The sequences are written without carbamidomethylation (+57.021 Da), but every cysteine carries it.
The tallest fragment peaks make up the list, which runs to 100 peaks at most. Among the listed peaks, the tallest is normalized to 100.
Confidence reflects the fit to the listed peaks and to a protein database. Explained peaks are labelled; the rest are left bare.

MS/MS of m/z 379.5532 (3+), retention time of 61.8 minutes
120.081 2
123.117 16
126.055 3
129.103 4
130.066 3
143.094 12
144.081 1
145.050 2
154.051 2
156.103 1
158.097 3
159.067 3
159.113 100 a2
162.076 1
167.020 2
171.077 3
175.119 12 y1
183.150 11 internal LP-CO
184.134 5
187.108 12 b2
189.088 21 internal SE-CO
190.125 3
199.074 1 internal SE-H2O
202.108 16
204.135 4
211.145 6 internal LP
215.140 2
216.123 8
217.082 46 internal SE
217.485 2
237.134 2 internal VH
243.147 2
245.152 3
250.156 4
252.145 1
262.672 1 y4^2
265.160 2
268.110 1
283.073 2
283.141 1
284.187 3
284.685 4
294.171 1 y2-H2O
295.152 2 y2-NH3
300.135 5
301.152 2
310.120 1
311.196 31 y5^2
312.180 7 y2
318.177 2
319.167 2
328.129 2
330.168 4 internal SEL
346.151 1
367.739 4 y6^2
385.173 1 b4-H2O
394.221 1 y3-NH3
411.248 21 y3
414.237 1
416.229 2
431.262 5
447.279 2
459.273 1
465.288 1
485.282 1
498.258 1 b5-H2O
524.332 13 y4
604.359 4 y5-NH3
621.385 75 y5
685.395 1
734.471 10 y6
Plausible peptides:
#1 SVSELPIVHR - 0.99
Theoretical neutral mass: 1135.6350 Da; Error: +2.5 ppm; Intensity explained: 72%; Cleavages seen: 7 of 9; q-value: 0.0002; Observed mass: 1135.638 Da; Order not shown by the fragments: S1-V2, S3-E4

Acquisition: This one is from Homo sapiens. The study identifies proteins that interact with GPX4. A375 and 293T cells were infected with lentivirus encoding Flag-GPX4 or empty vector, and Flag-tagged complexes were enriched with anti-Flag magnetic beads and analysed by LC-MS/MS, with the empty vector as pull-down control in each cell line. Conditions of this sample: strain: HEK293T; material: cell lysate; genotype: overexpression of Flag-GPX4; extract: anti-Flag immunoprecipitation. The peptides result from digestion with trypsin. Acquisition details: instrument LTQ Orbitrap, fragmentation HCD.